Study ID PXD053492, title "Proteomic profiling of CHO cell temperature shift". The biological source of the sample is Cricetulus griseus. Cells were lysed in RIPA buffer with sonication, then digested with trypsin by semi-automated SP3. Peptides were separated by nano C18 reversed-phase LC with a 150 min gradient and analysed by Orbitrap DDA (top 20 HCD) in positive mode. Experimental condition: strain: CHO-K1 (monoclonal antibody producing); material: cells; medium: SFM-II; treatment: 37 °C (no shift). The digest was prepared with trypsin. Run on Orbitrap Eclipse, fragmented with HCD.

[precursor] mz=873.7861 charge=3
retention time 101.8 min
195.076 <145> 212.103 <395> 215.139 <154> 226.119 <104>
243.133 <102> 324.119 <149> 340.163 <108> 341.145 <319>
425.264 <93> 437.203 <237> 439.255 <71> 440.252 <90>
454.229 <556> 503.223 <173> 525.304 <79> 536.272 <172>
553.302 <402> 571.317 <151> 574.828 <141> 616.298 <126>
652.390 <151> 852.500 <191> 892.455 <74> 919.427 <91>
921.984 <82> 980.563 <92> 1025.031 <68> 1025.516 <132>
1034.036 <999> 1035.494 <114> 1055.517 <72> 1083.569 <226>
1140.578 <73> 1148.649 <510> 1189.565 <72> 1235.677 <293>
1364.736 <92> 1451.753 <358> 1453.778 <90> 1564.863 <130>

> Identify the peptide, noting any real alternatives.
NPELVPQNYISESPAQSIVQHLR
Assignment confidence: 0.99
Lower-ranked matches: none

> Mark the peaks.
b2-NH3 195.076 | b2 212.103 | EL-CO internal 215.139 | PQ internal 226.119 | EL internal 243.133 | b3-NH3 324.119 | PQN internal 340.163 | b3 341.145 | y3 425.264 | b4-NH3 437.203 | PELV internal 439.255 | b4 454.229 | PQNY internal 503.223 | a5 525.304 | b5-NH3 536.272 | b5 553.302 | y10^2 574.828 | y5 652.390 | y7 852.500 | b8 892.455 | y8 980.563 | y18-H2O^2 1025.031 | y18-NH3^2 1025.516 | y18^2 1034.036 | b9 1055.517 | y19^2 1083.569 | y10 1148.649 | y11 1235.677 | y12 1364.736 | y13 1451.753 | y14 1564.863

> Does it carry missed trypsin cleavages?
None present.